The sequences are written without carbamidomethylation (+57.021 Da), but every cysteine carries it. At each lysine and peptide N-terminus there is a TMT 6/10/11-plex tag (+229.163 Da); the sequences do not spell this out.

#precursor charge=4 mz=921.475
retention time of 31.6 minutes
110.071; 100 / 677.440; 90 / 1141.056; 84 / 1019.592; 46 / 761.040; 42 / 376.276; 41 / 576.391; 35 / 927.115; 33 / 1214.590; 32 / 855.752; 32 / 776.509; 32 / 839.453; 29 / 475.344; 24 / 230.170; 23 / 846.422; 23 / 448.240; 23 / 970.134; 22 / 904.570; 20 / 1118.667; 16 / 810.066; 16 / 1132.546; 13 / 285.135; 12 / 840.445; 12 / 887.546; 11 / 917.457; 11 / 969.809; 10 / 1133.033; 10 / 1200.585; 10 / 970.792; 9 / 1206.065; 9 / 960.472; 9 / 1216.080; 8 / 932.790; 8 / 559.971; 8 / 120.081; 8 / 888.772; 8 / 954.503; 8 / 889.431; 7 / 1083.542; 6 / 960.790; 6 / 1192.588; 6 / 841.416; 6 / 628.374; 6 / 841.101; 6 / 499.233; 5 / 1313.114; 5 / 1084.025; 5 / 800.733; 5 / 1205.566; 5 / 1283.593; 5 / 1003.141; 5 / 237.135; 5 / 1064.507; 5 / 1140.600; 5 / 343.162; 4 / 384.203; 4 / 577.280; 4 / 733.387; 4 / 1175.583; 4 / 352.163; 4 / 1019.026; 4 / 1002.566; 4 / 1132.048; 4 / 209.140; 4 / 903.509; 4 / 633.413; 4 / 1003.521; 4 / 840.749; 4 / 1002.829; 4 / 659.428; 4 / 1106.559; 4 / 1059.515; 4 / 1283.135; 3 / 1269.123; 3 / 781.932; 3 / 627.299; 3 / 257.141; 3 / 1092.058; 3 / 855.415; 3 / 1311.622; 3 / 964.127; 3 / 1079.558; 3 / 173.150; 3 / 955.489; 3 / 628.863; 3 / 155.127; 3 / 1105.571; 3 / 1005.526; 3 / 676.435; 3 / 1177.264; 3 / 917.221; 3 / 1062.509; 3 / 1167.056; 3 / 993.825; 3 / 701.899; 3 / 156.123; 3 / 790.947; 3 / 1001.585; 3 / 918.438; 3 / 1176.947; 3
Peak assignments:
m/z 376.276: y1+
m/z 475.344: y2+
m/z 576.391: y3+
m/z 677.440: y4+
m/z 776.509: y5+
m/z 904.570: y6+
m/z 1019.592: y7+
m/z 1118.667: y8+
m/z 628.374: y9++
m/z 701.899: y10++
m/z 448.240: b1+
m/z 577.280: b2+
m/z 733.387: b3+
m/z 1106.559: b6+
m/z 781.932: b8++
m/z 839.453: b9++
m/z 559.971: b9+++
m/z 954.503: b11++
m/z 1019.026: b12++
m/z 1083.542: b13++
m/z 1141.056: b14++
m/z 761.040: b14+++
m/z 1214.590: b15++
m/z 810.066: b15+++
m/z 1283.135: b16++
m/z 855.752: b16+++
m/z 888.772: b17+++
m/z 927.115: b18+++
m/z 969.809: b19+++
m/z 1002.829: b20+++
m/z 659.428: y4-H2O+
m/z 887.546: y6-NH3+
m/z 1001.585: y7-H2O+
m/z 1002.566: y7-NH3+
m/z 960.472: b5-NH3+
m/z 1132.048: b14-H2O++
m/z 1132.546: b14-NH3++
m/z 1205.566: b15-H2O++
m/z 1206.065: b15-NH3++
m/z 917.221: parent-NH3++++
m/z 209.140: int. HV-CO
m/z 237.135: int. HV
m/z 257.141: int. FH-CO
m/z 285.135: int. FH
m/z 343.162: int. VDQ
m/z 352.163: int. HVD
m/z 384.203: int. FHV
m/z 499.233: int. DFHV
m/z 110.071: imm H
m/z 120.081: imm F
m/z 230.170: cleaved tag
Potential peptides: {"W[Dioxidation]ERPFEVKDTEEEDFHVDQVTTVK": "90%"}
Bonds covered: 19 of 23; Taxon: Homo sapiens; Order not shown by the fragments: P4-E6, V7-K8, T10-E11

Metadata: Biological source: Homo sapiens. Sample details: material: vitreous humor. Digested with trypsin. Acquisition details: instrument Orbitrap Exploris 480, fragmentation HCD.